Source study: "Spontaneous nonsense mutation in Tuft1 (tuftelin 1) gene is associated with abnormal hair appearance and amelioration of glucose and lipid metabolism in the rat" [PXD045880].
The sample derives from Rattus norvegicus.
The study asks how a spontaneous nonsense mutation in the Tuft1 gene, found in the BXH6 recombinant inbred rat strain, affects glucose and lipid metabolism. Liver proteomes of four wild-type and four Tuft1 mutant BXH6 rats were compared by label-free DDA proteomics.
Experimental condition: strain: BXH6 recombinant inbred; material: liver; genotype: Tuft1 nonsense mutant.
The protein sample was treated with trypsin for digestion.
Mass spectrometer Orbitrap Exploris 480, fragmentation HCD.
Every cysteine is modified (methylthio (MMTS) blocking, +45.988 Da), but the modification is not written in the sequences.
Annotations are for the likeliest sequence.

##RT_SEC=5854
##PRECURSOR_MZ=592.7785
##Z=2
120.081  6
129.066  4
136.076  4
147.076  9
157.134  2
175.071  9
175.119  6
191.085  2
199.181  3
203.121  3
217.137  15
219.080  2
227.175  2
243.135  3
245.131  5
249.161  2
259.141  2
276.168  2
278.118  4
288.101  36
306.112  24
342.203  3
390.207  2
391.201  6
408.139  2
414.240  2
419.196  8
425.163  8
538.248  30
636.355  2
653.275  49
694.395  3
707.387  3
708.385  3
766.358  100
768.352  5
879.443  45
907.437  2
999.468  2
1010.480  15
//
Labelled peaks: 175.119 (y1+ +R), 276.168 (y2+ +T), 425.163 (y3+ +C), 538.248 (y4+ +I), 653.275 (y5+ +D), 766.358 (y6+ +L), 879.443 (y7+ +I), 1010.480 (y8+ +M), 175.071 (b2+ +SS), 306.112 (b3+ +M), 419.196 (b4+ +I), 259.141 (y2-NH3+), 408.139 (y3-NH3+), 288.101 (b3-H2O+), 147.076 (a2+), 278.118 (a3+), 391.201 (a4+), 191.085 (int. SM-CO), 199.181 (int. IL-CO), 217.137 (int. MI-CO), 219.080 (int. SM), 227.175 (int. IL), 245.131 (int. MI), 342.203 (int. ILD)
Interpretation: SSMILDICTR, secure
PTMs: only the fixed ones
Monoisotopic mass: 1183.5399 Da
Precursor mass error: +2.1 ppm
Share of listed intensity explained: 89%
Bonds covered: 8 of 9
Protein match: Complement C3 (C3, P01026)
Protein positions: 1382-1391
Organism: Rattus norvegicus
Neutral mass: 1183.542 Da